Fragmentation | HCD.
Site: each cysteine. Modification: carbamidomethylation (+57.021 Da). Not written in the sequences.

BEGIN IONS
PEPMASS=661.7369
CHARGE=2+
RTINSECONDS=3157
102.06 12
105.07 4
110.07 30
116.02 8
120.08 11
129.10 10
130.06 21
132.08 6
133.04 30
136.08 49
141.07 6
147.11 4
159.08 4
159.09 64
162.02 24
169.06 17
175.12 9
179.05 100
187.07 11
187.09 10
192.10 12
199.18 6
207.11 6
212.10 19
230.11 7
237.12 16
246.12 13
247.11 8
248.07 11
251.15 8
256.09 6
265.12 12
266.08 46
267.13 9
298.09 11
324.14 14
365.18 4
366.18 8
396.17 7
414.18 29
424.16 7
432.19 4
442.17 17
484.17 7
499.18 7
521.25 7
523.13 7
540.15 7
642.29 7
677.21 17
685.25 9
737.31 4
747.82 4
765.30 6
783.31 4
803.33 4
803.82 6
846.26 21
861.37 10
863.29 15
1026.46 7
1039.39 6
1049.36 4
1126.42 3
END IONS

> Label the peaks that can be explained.
102.06 -> a1 | 110.07 -> H immonium | 133.04 -> C(cam) immonium | 159.08 -> a2 | 159.09 -> W immonium | 169.06 -> b2-H2O | 179.05 -> y1 | 187.07 -> b2 | 248.07 -> y2-H2O | 256.09 -> b3-H2O | 266.08 -> y2 | 298.09 -> int(HC) | 324.14 -> int(WH) | 442.17 -> b4-H2O | 484.17 -> int(WHC) | 523.13 -> y4-NH3 | 540.15 -> y4 | 677.21 -> y5 | 765.30 -> b6-H2O | 783.31 -> b6 | 846.26 -> y6-NH3 | 863.29 -> y6 | 1039.39 -> b8-H2O | 1049.36 -> y7 | 1126.42 -> b9-H2O

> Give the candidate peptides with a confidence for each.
{"EGSWWHCNSC": "99%"}

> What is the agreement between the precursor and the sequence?
Compared with the calculated m/z (661.7375), the error amounts to -0.9 ppm.

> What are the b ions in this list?
b2 and b6.